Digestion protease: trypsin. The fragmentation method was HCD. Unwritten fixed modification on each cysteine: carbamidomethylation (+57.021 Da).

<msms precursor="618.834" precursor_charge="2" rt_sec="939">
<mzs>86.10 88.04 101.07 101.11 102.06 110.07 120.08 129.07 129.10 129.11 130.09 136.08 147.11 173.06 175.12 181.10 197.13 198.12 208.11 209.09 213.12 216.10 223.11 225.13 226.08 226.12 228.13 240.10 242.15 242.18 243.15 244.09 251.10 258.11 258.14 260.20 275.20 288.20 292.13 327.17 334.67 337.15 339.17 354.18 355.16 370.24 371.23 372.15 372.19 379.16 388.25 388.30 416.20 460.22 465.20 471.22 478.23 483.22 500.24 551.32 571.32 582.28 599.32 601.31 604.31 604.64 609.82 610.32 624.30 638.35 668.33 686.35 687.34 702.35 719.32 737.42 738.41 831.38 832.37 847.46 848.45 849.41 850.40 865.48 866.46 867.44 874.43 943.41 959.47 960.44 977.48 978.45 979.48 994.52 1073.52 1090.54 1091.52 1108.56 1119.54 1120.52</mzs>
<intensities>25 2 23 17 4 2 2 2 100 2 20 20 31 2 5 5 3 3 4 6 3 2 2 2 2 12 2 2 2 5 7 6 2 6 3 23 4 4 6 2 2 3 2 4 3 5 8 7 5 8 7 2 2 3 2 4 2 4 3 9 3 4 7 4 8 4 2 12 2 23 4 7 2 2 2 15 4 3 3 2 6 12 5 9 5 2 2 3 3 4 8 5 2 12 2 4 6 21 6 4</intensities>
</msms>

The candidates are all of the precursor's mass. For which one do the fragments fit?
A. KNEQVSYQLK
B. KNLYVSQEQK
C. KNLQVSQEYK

The answer is A, KNEQVSYQLK. Ion matches (b and y): 17 for A, 5 for B and 5 for C.

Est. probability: 0.99
Labelled peaks: 86.10 (immonium L/I) | 101.07 (immonium Q) | 101.11 (a1) | 102.06 (immonium E) | 129.10 (y1-H2O) | 130.09 (y1-NH3) | 136.08 (immonium Y) | 147.11 (y1) | 216.10 (internal-NE-CO) | 223.11 (internal-SY-CO) | 225.13 (b2-H2O) | 226.08 (internal-NE-H2O) | 226.12 (b2-NH3) | 228.13 (internal-QV) | 240.10 (internal-EQ-H2O) | 242.15 (internal-QL) | 242.18 (y2-H2O) | 243.15 (b2) | 244.09 (internal-NE) | 251.10 (internal-SY) | 258.11 (internal-EQ) | 260.20 (y2) | 292.13 (internal-YQ) | 334.67 (b6-H2O++) | 354.18 (b3-H2O) | 355.16 (b3-NH3) | 370.24 (y3-H2O) | 371.23 (y3-NH3) | 372.19 (b3) | 379.16 (internal-SYQ) | 388.25 (y3) | 416.20 (b7-H2O++) | 478.23 (internal-QVSY) | 483.22 (b4-NH3) | 500.24 (b4) | 551.32 (y4) | 571.32 (a5) | 582.28 (b5-NH3) | 599.32 (b5) | 609.82 (precursor-H2O++) | 610.32 (precursor-NH3++) | 638.35 (y5) | 668.33 (b6-H2O) | 686.35 (b6) | 737.42 (y6) | 831.38 (b7-H2O) | 832.37 (b7-NH3) | 847.46 (y7-H2O) | 848.45 (y7-NH3) | 849.41 (b7) | 865.48 (y7) | 959.47 (b8-H2O) | 960.44 (b8-NH3) | 977.48 (b8) | 994.52 (y8) | 1073.52 (b9-NH3) | 1090.54 (b9) | 1091.52 (y9-NH3) | 1108.56 (y9)